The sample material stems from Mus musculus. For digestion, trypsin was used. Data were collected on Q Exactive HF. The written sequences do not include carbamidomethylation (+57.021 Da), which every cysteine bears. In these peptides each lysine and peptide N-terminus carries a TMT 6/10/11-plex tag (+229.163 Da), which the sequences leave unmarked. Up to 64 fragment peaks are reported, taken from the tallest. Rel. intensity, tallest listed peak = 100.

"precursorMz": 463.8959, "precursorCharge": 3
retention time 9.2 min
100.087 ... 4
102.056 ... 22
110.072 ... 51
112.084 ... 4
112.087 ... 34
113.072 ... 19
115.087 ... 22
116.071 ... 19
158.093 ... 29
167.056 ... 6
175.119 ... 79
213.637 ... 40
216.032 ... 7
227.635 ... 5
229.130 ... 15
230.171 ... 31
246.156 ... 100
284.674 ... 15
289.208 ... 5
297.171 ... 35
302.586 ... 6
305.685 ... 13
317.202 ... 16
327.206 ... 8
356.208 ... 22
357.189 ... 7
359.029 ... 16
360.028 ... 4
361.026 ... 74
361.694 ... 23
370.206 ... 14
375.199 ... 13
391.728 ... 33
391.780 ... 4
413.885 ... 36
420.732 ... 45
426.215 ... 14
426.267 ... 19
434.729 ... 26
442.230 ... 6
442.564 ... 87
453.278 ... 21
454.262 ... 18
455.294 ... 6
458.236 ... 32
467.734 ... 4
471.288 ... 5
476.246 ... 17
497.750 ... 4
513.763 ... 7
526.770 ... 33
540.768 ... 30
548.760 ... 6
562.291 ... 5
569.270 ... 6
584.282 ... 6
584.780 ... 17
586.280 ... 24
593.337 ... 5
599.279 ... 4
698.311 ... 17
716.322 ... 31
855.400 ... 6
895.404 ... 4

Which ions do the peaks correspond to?
y1 175.119; y2 246.156; y3 375.199; b1 317.202; b2 454.262; b2++ 227.635; b3++ 305.685; b4++ 370.206; b5++ 434.729; y1-NH3 158.093; y2-NH3 229.130; y3-H2O 357.189; y4-CH4SO 458.236; y6-CH4SO 716.322; b3-NH3 593.337; b3-NH3++ 297.171; b4-NH3++ 361.694; b5-NH3++ 426.215; b8-H2O++ 599.279; a1 289.208; a2 426.267; precursor-CH4SO+++ 442.564; imm. E 102.056; imm. H 110.072; imm. R-NH3 112.087; cleaved tag 230.171

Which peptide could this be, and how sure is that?
1. SHREEM[Oxidation]EAR	0.99

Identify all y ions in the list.
y1, y2 and y3.

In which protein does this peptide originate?
Core-binding factor subunit beta (Cbfb, Q08024), residues 159 to 167.